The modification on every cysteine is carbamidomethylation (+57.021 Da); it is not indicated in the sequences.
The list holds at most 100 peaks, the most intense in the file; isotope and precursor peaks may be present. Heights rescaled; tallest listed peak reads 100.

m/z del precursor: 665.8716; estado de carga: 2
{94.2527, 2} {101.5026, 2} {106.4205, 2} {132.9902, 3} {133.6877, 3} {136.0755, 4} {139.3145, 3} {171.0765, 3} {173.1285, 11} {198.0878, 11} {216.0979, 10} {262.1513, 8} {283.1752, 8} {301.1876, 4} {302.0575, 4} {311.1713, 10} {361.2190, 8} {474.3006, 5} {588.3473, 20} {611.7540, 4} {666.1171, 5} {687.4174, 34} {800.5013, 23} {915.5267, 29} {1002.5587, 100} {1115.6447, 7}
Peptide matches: {"GASISDIVNLVSR": 0.99}
Chemical formula: C56H99N17O20
Monoisotopic mass: 1329.7252 Da
Cleavages seen: 9 of 12
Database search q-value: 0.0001
Protein: mTERF protein (KIW84_014278, A0A9D5BMN8)
Neutral mass: 1329.729 Da
Stretches of unproven order: G1-S3, S12-R13
Explained peaks:
262.15 → y2
361.22 → y3
474.30 → y4
588.35 → y5
687.42 → y6
800.50 → y7
915.53 → y8
1002.56 → y9
1115.64 → y10
216.10 → b3
198.09 → b3-H2O
311.17 → b4-H2O

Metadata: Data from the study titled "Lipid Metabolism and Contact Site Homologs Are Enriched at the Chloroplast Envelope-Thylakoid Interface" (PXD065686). The sample under study is from Lathyrus oleraceus. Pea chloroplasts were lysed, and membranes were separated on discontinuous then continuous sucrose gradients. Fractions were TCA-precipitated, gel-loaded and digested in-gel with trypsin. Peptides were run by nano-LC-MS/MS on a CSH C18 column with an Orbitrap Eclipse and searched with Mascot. Experimental condition: material: chloroplast membrane fraction; extract: sucrose gradient membrane fraction, in-gel tryptic digest. Digest: trypsin. The peptides were measured on Orbitrap Eclipse.